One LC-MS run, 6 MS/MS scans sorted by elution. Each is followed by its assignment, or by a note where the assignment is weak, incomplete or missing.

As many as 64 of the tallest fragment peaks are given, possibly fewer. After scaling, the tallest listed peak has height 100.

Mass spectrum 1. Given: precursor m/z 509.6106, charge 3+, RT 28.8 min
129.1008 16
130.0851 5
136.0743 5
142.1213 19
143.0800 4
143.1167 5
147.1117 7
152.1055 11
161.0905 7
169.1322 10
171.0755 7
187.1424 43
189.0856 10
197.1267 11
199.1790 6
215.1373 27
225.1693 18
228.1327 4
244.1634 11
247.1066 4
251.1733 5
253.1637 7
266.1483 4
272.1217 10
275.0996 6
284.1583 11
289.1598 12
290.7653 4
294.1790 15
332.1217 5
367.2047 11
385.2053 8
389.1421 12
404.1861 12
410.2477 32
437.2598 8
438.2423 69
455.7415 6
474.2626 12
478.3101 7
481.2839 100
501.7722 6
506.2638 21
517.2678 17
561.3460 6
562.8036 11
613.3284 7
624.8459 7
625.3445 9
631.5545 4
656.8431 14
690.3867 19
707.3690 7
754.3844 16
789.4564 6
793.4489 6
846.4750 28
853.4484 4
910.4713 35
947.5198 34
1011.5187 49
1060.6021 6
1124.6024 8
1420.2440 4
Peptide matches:
- LTSTITGVEM(+15.99)FR(+28.03)K	85%
Fragment matches:
129.1008,y(1)-H2O
130.0851,y(1)-NH3
147.1117,y(1)
187.1424,a(2)
197.1267,b(2)-H2O
215.1373,b(2)
284.1583,b(3)-H2O
385.2053,b(4)-H2O
455.7415,y(7)²⁺
474.2626,y(8)-CH4SO²⁺
478.3101,y(3)
506.2638,y(8)²⁺
561.3460,y(4)-CH4SO
562.8036,y(9)²⁺
613.3284,y(10)²⁺
624.8459,y(11)-CH4SO²⁺
625.3445,y(4)
656.8431,y(11)²⁺
690.3867,y(5)-CH4SO
707.3690,y(12)²⁺
754.3844,y(5)
789.4564,y(6)-CH4SO
846.4750,y(7)-CH4SO
853.4484,y(6)
910.4713,y(7)
947.5198,y(8)-CH4SO
1011.5187,y(8)
1060.6021,y(9)-CH4SO
1124.6024,y(9)

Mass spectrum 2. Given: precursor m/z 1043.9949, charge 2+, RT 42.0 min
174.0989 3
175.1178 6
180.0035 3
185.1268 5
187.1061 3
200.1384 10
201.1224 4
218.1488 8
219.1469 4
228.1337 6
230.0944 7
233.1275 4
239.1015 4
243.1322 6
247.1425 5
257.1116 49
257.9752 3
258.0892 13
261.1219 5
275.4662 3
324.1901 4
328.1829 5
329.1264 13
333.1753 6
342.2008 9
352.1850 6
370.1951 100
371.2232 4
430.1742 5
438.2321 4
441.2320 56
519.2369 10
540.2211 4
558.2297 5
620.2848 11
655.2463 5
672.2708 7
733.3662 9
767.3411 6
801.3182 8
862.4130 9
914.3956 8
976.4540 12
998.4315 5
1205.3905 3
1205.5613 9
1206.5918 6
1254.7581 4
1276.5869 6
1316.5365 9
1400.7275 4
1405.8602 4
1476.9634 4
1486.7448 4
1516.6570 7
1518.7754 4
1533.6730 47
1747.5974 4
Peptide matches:
- (+42.01)-VDIAIPC(+57.02)ATQNELTGEDAK	90%
Fragment matches:
185.1268,int(IA)
200.1384,y(2)-H2O
201.1224,y(2)-NH3
218.1488,y(2)
230.0944,int(PC(+57.02)-CO)
239.1015,b(2)-H2O
243.1322,int(EL)
257.1116,b(2)
258.0892,int(PC(+57.02))
329.1264,int(PC(+57.02)A)
333.1753,y(3)
342.2008,a(3)
352.1850,b(3)-H2O
370.1951,b(3)
430.1742,int(PC(+57.02)AT)
441.2320,b(4)
519.2369,y(5)
558.2297,int(PC(+57.02)ATQ)
620.2848,y(6)
672.2708,int(PC(+57.02)ATQN)
733.3662,y(7)
767.3411,y(14)²⁺
862.4130,y(8)
976.4540,y(9)
1205.5613,y(11)
1276.5869,y(12)
1516.6570,y(14)-NH3
1533.6730,y(14)

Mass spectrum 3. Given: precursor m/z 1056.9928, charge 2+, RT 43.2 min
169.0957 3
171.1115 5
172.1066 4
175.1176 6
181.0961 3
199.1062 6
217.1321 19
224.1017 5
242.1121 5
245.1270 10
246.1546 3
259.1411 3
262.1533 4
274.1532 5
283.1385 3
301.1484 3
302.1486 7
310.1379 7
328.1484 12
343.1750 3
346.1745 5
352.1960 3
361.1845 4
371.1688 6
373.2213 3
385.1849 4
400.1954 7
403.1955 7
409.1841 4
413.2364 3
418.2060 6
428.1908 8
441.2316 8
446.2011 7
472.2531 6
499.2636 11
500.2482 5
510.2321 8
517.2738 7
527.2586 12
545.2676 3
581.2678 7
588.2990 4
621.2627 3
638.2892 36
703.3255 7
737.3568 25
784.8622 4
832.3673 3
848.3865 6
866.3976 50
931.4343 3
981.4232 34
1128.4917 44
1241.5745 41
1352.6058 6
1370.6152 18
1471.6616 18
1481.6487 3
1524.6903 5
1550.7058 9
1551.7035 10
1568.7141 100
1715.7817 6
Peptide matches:
- VGSGPFPTELFDEVGATM(+31.99)AR	90%
Fragment matches:
171.1115,int(PT-CO)
175.1176,y(1)
181.0961,int(PT-H2O)
199.1062,int(PT)
217.1321,int(PF-CO)
224.1017,int(SGP-H2O)
242.1121,int(SGP)
245.1270,int(PF)
246.1546,y(2)
283.1385,b(4)-H2O
301.1484,b(4)
302.1486,int(GPF)
310.1379,int(PTE-H2O)
328.1484,int(PTE)
346.1745,int(FPT)
409.1841,y(3)
441.2316,int(PTEL)
510.2321,y(4)
517.2738,a(6)
527.2586,b(6)-H2O
545.2676,b(6)
581.2678,y(5)
588.2990,int(PTELF)
621.2627,y(6)-NH3
638.2892,y(6)
703.3255,int(PTELFD)
737.3568,y(7)
784.8622,y(14)²⁺
848.3865,y(8)-H2O
866.3976,y(8)
981.4232,y(9)
1128.4917,y(10)
1241.5745,y(11)
1352.6058,y(12)-H2O
1370.6152,y(12)
1471.6616,y(13)
1550.7058,y(14)-H2O
1551.7035,y(14)-H2O 13C
1568.7141,y(14)
1715.7817,y(15)

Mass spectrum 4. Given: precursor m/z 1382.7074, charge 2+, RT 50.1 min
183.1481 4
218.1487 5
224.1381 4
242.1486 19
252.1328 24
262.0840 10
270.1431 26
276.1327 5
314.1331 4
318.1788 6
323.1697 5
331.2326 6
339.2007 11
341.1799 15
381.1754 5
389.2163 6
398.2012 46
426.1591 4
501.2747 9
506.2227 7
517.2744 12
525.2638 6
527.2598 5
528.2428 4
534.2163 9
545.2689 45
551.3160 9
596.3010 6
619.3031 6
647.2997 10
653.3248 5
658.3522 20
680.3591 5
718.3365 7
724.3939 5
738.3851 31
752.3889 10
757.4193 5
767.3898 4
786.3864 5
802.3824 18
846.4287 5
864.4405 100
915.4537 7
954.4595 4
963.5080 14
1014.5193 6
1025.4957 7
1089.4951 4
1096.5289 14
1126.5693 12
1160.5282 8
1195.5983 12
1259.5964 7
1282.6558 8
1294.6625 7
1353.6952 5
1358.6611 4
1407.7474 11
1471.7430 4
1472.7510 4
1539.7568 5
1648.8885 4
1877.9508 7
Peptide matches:
- (+43.01)-NIAGFLVEPIQGEAGVYVPSEGYLAK	30%
Fragment matches:
218.1487,y(2)
242.1486,int(IAG)
276.1327,int(AGF)
314.1331,int(PSE)
318.1788,int(GFL)
331.2326,y(3)
339.2007,int(PIQ)
389.2163,int(IAGF)
525.2638,int(PIQGE)
534.2163,int(PSEGY)
551.3160,y(5)
596.3010,int(PIQGEA)
647.2997,int(PSEGYL)
680.3591,y(6)
767.3898,y(7)
846.4287,y(8)-H2O
864.4405,y(8)
963.5080,y(9)
1126.5693,y(10)
1353.6952,y(13)
1539.7568,b(15)
1877.9508,y(18)

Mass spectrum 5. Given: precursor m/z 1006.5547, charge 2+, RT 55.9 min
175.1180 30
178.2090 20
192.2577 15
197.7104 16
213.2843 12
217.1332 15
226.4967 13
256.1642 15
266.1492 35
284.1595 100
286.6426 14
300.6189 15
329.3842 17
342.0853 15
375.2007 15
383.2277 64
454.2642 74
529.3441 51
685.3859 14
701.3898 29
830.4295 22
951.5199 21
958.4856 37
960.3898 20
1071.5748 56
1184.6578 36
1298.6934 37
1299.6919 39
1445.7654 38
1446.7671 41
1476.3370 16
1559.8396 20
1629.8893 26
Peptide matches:
- (+42.01)-IQVALFNILQEGDIQIR	85%
Fragment matches:
175.1180,y(1)
256.1642,a(2)
266.1492,b(2)-H2O
284.1595,b(2)
375.2007,int(LFN)
383.2277,b(3)
454.2642,b(4)
529.3441,y(4)
701.3898,y(6)
830.4295,y(7)
958.4856,y(8)
1071.5748,y(9)
1184.6578,y(10)
1298.6934,y(11)
1299.6919,y(11) 13C
1445.7654,y(12)
1446.7671,y(12) 13C
1629.8893,y(14)

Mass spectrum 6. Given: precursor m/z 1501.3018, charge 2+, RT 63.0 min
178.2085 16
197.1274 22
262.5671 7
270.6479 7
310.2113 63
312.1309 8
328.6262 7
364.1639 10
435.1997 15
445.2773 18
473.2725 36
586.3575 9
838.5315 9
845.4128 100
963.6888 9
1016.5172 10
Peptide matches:
- (+26.02)-IGLYIPGGTAPLFSTVLM(+15.99)LAVPAEIAGC(+57.02)K	35%
- (+26.02)-IGLYIP(+15.99)GGTAPLFSTVLMLAVPAEIAGC(+57.02)K	5%
Same sequence; the site is what is uncertain.
Fragment matches, taking the likeliest candidate:
197.1274,b(2)
310.2113,b(3)
364.1639,y(3)
435.1997,y(4)
445.2773,a(4)
473.2725,b(4)
586.3575,b(5)
845.4128,y(8)

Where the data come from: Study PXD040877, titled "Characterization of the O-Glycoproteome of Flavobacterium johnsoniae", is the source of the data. Sample source (organism): Flavobacterium johnsoniae UW101. Protein cleavage by trypsin. Run on Orbitrap Fusion Lumos.